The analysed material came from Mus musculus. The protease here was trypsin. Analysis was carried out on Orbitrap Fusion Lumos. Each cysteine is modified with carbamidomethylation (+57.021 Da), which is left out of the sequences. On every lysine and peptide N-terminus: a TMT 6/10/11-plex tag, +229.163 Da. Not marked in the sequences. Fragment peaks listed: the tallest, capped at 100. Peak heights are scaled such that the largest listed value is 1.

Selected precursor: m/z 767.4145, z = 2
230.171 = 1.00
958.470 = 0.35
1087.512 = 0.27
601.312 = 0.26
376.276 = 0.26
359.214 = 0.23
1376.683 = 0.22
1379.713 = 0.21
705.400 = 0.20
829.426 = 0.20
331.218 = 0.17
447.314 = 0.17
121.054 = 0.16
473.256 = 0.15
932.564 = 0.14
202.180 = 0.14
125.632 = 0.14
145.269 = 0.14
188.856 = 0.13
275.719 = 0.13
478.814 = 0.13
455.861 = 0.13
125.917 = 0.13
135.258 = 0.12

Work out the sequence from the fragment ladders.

Precursor m/z = 767.4145, charge = 2+, neutral mass = 1532.814 Da.

Starting from water plus a proton (19.018), the y series reads from the C-terminus:
y1 376.276: +357.258 = K(+229.16)
y2 447.314: +71.038 = A
y4 705.400: +258.086 = a gap consistent with E + E
What remains between the final y ion and the whole peptide (MH+)? 828.42 = an open gap

b series (read from the N-terminus; start 1.007, a proton):
b1 359.214: +358.207 = E with the terminal +229.16
b? 473.256: +114.042 = a gap consistent with N, or G + G
b? 601.312: +128.056 = a gap, perhaps Q, or A + G
b? 829.426: +228.114 = a gap, perhaps D + L/I, or E + V
b? 958.470: +129.044 = E
b? 1087.512: +129.042 = E
Last b -> MH+ - H2O (whole peptide): 428.30 = a gap, perhaps A + K(+229.16)

That gives E{114.042}{128.056}{228.114}EEAK; these steps do not settle the rest.

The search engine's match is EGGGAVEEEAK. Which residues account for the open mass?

GG accounts for the 114.042 gap (calc. 114.043).
GA accounts for the 128.056 gap (calc. 128.059).
VE accounts for the 228.114 gap (calc. 228.111).
The whole peptide comes to 1532.809 Da, against 1532.814 measured.

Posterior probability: 0.99
Fragment annotation: 230.17 -> cleaved tag, 331.22 -> a1, 359.21 -> b1, 376.28 -> y1, 447.31 -> y2, 473.26 -> b3, 601.31 -> b5, 705.40 -> y4, 829.43 -> b7, 958.47 -> b8, 1087.51 -> b9